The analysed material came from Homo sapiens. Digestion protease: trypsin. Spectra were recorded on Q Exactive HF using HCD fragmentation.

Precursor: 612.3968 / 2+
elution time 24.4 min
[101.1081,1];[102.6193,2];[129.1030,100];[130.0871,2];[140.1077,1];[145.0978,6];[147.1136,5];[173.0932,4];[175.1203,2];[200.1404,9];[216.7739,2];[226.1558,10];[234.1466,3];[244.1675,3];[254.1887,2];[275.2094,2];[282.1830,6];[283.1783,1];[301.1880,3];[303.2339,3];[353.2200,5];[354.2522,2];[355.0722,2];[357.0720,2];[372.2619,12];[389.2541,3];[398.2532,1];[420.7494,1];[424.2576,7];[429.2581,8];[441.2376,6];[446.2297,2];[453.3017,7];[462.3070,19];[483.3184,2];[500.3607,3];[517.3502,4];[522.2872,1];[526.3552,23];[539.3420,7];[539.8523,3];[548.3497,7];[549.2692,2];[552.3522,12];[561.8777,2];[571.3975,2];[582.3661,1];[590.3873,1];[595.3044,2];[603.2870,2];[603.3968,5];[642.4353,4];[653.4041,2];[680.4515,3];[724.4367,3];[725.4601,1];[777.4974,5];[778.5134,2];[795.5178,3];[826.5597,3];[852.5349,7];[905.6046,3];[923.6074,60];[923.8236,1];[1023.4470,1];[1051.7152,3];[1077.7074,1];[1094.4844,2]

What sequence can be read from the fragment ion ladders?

The precursor ion (m/z 612.3968, charge 2+) has a neutral mass of 1222.779 Da.

y-ion series, C-terminus onward, starting at 19.018 (water plus a proton):
y1 147.1136: +128.0958 = K
y2 275.2094: +128.0958 = K
y3 372.2619: +97.0525 = P
y4 500.3607: +128.0988 = K
y5 571.3975: +71.0368 = A
y6 642.4353: +71.0378 = A
y ion 826.5597: +184.1244 = a gap that could be A + L/I
y ion 923.6074: +97.0477 = P
y ion 1051.7152: +128.1078 = K
What is left from the last y ion to MH+: 172.07 = a gap that could be A + T

Starting from a proton (1.007), the b series reads from the N-terminus:
b2 173.0932: +172.0859 = a gap that could be A + T
b3 301.1880: +128.0948 = K
b ion 582.3661: +281.1781 = residues not identified by this step
b ion 653.4041: +71.0380 = A
b ion 724.4367: +71.0326 = A
b ion 852.5349: +128.0982 = K
Beyond the last b ion, up to the whole peptide (MH+, less water): 353.24 = residues not identified by this step

So far the sequence reads [172.0859]KP[184.1244]AAKPKK, with masses in place of the unread parts.

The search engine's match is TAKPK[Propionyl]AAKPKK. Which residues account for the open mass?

TA weighs 172.085, for the gap of 172.0859.
K[Propionyl] weighs 184.121, for the gap of 184.1244.
Total: 1222.776 Da calculated, 1222.779 Da from the precursor.

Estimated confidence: 90%
Peaks accounted for: {"101.1081": "Imm-K", "129.1030": "y1-H2O", "130.0871": "y1-NH3", "145.0978": "a2", "147.1136": "y1", "173.0932": "b2", "200.1404": "int AK", "226.1558": "int KP", "254.1887": "int PK[Propionyl]-CO", "275.2094": "y2", "282.1830": "int PK[Propionyl]", "283.1783": "b3-H2O", "301.1880": "b3", "353.2200": "int PK[Propionyl]A", "354.2522": "y3-H2O", "372.2619": "y3", "424.2576": "int PK[Propionyl]AA", "462.3070": "y8(2+)", "500.3607": "y4", "526.3552": "y9(2+)", "539.3420": "b10(2+)", "552.3522": "int PK[Propionyl]AAK", "561.8777": "y10(2+)", "571.3975": "y5", "582.3661": "b5", "603.3968": "parent-H2O(2+)", "642.4353": "y6", "653.4041": "b6", "724.4367": "b7", "826.5597": "y7", "852.5349": "b8", "923.6074": "y8", "1051.7152": "y9"}